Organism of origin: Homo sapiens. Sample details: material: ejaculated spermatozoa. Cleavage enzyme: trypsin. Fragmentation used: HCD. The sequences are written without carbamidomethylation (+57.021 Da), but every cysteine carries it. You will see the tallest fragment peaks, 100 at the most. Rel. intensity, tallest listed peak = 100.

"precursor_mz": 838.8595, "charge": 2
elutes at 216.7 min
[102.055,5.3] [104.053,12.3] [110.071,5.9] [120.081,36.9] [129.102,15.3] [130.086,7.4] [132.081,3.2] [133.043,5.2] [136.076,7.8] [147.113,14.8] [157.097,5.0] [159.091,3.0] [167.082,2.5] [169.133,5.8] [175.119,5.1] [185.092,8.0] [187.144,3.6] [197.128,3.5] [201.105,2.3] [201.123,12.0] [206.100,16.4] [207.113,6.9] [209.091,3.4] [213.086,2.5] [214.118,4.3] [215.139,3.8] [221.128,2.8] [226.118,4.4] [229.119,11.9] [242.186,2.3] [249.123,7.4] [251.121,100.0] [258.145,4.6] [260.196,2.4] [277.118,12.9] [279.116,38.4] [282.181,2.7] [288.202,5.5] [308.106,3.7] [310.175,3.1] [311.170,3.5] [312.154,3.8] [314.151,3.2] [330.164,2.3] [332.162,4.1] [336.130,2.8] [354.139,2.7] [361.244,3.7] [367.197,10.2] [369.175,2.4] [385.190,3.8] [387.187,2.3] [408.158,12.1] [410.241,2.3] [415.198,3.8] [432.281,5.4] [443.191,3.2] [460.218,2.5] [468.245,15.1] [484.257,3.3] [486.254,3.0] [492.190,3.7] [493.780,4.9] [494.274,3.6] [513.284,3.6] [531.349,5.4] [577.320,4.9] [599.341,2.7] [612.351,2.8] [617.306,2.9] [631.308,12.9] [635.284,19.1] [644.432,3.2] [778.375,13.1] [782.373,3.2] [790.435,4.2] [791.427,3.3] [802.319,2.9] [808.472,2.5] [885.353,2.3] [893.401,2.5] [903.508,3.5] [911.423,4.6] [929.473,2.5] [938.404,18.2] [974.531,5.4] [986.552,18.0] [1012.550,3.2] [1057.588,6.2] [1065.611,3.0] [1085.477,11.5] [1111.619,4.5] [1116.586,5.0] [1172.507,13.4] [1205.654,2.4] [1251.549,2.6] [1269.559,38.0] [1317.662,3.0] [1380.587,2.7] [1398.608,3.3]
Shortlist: {"MFEPSFCFYTGYK": "very high"}
Mods: only the fixed ones
Monoisotopic mass: 1675.7051 Da
Precursor error: -0.4 ppm
Intensity explained: 63%
Bonds covered: 11 of 12
Taxon: Homo sapiens
Measured neutral mass: 1675.704 Da
Stretches of unproven order: M1-F2
Fragment matches:
251.121 → a2
279.116 → b2
1269.559 → y10
120.081 → imm. F
635.284 → y10++
938.404 → y7
129.102 → y1-H2O
468.245 → y4
147.113 → y1
1172.507 → y9
778.375 → y6
631.308 → y5
277.118 → internal-FE
104.053 → imm. M
408.158 → b3
1085.477 → y8
367.197 → y3
185.092 → internal-PS
136.076 → imm. Y
130.086 → y1-NH3
249.123 → internal-FE-CO
102.055 → imm. E
133.043 → imm. C(cam)
157.097 → internal-PS-CO
332.162 → internal-PSF
492.190 → internal-PSFC
308.106 → internal-FC
1398.608 → y11
314.151 → internal-PSF-H2O
310.175 → y2
802.319 → internal-PSFCFY
1380.587 → y11-H2O
1251.549 → y10-H2O
167.082 → internal-PS-H2O